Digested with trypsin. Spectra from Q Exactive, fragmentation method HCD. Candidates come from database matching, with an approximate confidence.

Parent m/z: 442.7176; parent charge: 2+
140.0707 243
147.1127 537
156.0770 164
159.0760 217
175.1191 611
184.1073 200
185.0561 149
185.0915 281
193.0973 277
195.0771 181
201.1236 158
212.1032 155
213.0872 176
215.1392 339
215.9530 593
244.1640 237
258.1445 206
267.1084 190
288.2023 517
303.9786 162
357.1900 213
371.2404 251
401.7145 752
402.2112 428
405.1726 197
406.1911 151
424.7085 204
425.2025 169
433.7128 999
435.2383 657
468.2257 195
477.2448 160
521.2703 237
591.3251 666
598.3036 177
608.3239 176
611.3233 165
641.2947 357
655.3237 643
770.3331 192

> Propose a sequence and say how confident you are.
QTGYM(ox)LR
Confidence: 99%

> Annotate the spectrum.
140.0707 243 none
147.1127 537 none
156.0770 164 none
159.0760 217 none
175.1191 611 y1
184.1073 200 none
185.0561 149 none
185.0915 281 none
193.0973 277 none
195.0771 181 none
201.1236 158 none
212.1032 155 b2-H2O
213.0872 176 b2-NH3
215.1392 339 none
215.9530 593 none
244.1640 237 none
258.1445 206 none
267.1084 190 none
288.2023 517 y2
303.9786 162 none
357.1900 213 none
371.2404 251 y3-CH4SO
401.7145 752 none
402.2112 428 none
405.1726 197 none
406.1911 151 none
424.7085 204 none
425.2025 169 none
433.7128 999 precursor-H2O²⁺
435.2383 657 y3
468.2257 195 none
477.2448 160 none
521.2703 237 none
591.3251 666 y5-CH4SO
598.3036 177 y4
608.3239 176 none
611.3233 165 none
641.2947 357 none
655.3237 643 y5
770.3331 192 none

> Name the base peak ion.
The peak at m/z 433.7128 belongs to precursor-H2O²⁺, i.e. the whole peptide after loss of water.

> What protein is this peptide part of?
Uncharacterized protein (LOC515570, F1MF76), residues 587 to 593.